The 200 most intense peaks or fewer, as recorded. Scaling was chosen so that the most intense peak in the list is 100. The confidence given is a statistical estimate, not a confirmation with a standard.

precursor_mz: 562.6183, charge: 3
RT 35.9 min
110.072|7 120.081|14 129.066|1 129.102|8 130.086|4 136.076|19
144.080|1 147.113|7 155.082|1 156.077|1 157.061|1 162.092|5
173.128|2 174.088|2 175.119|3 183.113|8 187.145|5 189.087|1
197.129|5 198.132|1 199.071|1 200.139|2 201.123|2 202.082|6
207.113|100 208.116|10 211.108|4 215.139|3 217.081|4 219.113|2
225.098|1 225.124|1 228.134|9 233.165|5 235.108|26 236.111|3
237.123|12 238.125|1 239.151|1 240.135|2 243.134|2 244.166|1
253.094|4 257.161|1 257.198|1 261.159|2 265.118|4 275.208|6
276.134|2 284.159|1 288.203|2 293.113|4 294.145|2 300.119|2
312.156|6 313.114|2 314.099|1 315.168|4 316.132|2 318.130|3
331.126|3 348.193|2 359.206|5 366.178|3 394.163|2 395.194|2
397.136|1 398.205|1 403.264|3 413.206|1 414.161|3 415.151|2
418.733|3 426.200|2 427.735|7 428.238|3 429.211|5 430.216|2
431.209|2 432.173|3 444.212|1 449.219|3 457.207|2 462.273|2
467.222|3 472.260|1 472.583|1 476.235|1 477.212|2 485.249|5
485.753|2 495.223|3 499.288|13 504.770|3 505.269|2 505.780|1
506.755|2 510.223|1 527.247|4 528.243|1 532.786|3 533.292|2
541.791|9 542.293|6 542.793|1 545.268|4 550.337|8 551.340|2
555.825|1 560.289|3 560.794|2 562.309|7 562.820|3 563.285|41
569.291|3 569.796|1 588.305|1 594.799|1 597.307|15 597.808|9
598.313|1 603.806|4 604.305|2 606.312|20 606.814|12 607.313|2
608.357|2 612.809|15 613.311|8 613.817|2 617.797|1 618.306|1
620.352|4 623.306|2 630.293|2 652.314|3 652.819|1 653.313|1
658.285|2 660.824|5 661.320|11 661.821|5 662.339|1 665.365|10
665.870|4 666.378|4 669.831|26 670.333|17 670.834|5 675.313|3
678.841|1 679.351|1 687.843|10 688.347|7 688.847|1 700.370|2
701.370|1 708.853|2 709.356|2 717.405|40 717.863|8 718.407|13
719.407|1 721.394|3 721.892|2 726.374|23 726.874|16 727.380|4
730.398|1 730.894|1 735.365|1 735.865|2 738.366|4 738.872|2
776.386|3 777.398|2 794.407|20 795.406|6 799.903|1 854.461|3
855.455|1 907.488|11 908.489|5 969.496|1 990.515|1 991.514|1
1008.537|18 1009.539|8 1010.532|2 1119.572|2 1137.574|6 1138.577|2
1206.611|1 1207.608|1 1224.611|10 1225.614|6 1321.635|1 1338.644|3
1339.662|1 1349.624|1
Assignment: SFINSETIEDFQKK
ID confidence: very high, 99%
Chemical formula: C75H116N18O26
Monoisotopic mass: 1684.8308 Da
Bond coverage: 13 of 13
Neutral mass: 1684.833 Da
Residues whose order the peaks leave open: none
Assignments: 147.11 y1, 275.21 y2, 403.26 y3, 550.34 y4, 665.37 y5, 794.41 y6, 907.49 y7, 1008.54 y8, 504.77 y8++, 1137.57 y9, 569.29 y9++, 1224.61 y10, 612.81 y10++, 1338.64 y11, 669.83 y11++, 726.37 y12++, 799.90 y13++, 235.11 b2, 348.19 b3, 129.10 y1-H2O, 130.09 y1-NH3, 257.20 y2-H2O, 776.39 y6-H2O, 990.52 y8-H2O, 991.51 y8-NH3, 1119.57 y9-H2O, 560.29 y9-H2O++, 1206.61 y10-H2O, 603.81 y10-H2O++, 1321.64 y11-NH3, 660.82 y11-H2O++, 661.32 y11-NH3++, 717.86 y12-NH3++, 207.11 a2, 174.09 NS-CO internal, 187.15 TI-CO internal, 189.09 SE-CO internal, 197.13 TI-H2O internal, 199.07 SE-H2O internal, 200.14 IN-CO internal, 202.08 NS internal, 215.14 TI internal, 217.08 SE internal, 225.12 IE-H2O internal, 228.13 IN internal, 233.17 FI-CO internal, 243.13 IE internal, 257.16 QK internal, 261.16 FI internal, 276.13 FQ internal, 300.12 SET-H2O internal, 313.11 NSE-H2O internal, 315.17 INS internal, 318.13 SET internal, 331.13 NSE internal, 432.17 NSET internal, 444.21 INSE internal, 120.08 F immonium, 198.13 TI-H2O internal isotope, 208.12 a2 isotope, 236.11 b2 isotope, 505.27 y8++ isotope, 551.34 y4 isotope, 560.79 y9-H2O++ isotope, 569.80 y9++ isotope, 604.31 y10-H2O++ isotope, 613.31 y10++ isotope, 613.82 y10++ 2nd isotope, 661.82 y11-NH3++ isotope, 670.33 y11++ isotope, 670.83 y11++ 2nd isotope, 726.87 y12++ isotope, 727.38 y12++ 2nd isotope, 795.41 y6 isotope, 908.49 y7 isotope, 1009.54 y8 isotope, 1138.58 y9 isotope, 1207.61 y10-H2O isotope, 1225.61 y10 isotope

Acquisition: Experimental condition: run type: standard. Fragment ions were generated by HCD. Origin: chemical peptide synthesis.